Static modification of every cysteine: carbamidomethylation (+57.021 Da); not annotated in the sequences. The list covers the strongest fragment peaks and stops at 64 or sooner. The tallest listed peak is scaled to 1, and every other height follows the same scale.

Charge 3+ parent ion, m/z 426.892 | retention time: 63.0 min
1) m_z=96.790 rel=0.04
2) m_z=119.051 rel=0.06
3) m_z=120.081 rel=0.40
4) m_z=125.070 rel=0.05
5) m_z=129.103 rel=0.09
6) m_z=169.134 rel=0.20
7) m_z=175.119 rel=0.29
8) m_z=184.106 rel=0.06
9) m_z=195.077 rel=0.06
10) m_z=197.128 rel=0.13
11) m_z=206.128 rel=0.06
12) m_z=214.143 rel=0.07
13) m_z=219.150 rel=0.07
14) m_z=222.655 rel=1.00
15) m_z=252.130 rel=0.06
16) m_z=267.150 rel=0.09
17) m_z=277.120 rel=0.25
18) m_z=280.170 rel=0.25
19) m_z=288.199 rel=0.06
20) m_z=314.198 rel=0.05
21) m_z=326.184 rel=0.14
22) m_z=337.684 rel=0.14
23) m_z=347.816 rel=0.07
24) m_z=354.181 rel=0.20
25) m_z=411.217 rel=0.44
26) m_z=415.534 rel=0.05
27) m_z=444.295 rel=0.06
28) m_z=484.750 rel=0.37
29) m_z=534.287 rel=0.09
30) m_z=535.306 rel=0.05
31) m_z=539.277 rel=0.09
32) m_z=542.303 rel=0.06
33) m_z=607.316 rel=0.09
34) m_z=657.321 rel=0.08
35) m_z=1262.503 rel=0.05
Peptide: NPVFFDDLRR
How sure: confident, 99%
Also possible: none in contention
Modifications: none
Matched intensity: 67%
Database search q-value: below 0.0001
Protein: Competence-induced protein Ccs50 (ccs50, A0A0H2URR5)
Protein positions: 301-310
Order not shown by the fragments: N1-P2, L8-R9
Fragment matches:
| m/z | ion |
|---|---|
| 120.081 | imm F |
| 169.134 | int. PV-CO |
| 175.119 | y1 |
| 184.106 | a2 |
| 195.077 | b2-NH3 |
| 197.128 | int. PV |
| 214.143 | y3-NH3++ |
| 222.655 | y3++ |
| 280.170 | y4++ |
| 337.684 | y5++ |
| 411.217 | y6++ |
| 484.750 | y7++ |
| 534.287 | y8++ |
| 542.303 | y4-NH3 |

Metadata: Sample species: Streptococcus pneumoniae TIGR4. The sample: strain: TIGR4; material: purified 70S ribosome; genotype: wild type; extract: in-gel trypsin digest, three gel slices. Proteolytic enzyme: trypsin. The experiment used Q Exactive HF as its mass spectrometer.